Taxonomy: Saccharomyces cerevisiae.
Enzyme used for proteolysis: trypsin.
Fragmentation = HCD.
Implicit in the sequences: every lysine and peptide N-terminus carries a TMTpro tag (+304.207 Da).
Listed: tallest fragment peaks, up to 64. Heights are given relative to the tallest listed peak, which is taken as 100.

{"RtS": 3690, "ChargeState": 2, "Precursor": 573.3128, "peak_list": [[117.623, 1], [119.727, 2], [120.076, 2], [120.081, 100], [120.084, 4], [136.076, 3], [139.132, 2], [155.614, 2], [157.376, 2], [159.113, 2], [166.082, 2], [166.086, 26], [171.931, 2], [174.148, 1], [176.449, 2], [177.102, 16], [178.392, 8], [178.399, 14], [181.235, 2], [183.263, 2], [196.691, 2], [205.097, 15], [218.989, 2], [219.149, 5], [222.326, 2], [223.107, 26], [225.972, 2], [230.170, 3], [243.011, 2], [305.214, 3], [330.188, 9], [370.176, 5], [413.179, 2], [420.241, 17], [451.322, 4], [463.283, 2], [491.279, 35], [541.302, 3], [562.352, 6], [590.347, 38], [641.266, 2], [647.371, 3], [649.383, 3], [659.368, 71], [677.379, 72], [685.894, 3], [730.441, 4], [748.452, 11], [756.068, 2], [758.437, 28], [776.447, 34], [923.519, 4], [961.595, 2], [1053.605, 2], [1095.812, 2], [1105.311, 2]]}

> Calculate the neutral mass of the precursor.
Result 1144.611 Da; calc: (m/z − 1.00728) × 2.

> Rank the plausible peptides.
* DAVSVFGF [confident, 99%]

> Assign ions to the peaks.
imm F 120.081
y1 166.086
y2-H2O 205.097
y2 223.107
tag ion 305.214
y3 370.176
b1 420.241
a2 463.283
b2 491.279
a3 562.352
b3 590.347
a4 649.383
b4-H2O 659.368
b4 677.379
a5 748.452
b5-H2O 758.437
b5 776.447
b6 923.519

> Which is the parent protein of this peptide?
Small ribosomal subunit protein eS24A (RPS24A, P0CX31), residues 53 to 60.